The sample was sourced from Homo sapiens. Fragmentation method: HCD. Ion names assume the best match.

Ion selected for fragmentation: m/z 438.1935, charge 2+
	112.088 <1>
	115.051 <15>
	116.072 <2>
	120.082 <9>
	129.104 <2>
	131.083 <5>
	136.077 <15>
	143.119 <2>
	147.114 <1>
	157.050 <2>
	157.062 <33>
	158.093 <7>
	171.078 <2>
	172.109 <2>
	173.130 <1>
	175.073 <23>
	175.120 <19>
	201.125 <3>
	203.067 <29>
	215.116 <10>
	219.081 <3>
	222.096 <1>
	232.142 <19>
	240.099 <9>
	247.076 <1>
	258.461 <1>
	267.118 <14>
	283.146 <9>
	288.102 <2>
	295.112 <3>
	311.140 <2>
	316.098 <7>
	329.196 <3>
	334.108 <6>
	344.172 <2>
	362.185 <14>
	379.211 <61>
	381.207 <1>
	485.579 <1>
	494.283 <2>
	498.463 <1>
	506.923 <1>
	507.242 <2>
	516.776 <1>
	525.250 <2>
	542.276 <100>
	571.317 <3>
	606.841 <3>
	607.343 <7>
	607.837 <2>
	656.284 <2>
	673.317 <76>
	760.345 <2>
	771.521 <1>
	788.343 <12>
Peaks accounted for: 175.120 -> y1 +R, 232.142 -> y2 +G, 379.211 -> y3 +F, 542.276 -> y4 +Y, 673.317 -> y5 +M, 788.343 -> y6 +D, 203.067 -> b2 +SD, 334.108 -> b3 +M, 158.093 -> y1-NH3, 215.116 -> y2-NH3, 362.185 -> y3-NH3, 525.250 -> y4-NH3, 656.284 -> y5-NH3, 316.098 -> b3-H2O, 175.073 -> a2, 219.081 -> int. DM-CO, 247.076 -> int. DM, 267.118 -> int. MY-CO, 283.146 -> int. YF-CO, 295.112 -> int. MY, 311.140 -> int. YF, 112.088 -> imm(R-NH3), 120.082 -> imm(F), 136.077 -> imm(Y)
Candidates, best first:
1. SDMYFGR (confident)
Elemental formula: C38H54N10O12S; Source protein: ADP-ribosylation factor GTPase-activating protein 3 (ARFGAP3, Q9NP61); Observed mass: 874.372 Da; Residues whose order the peaks leave open: none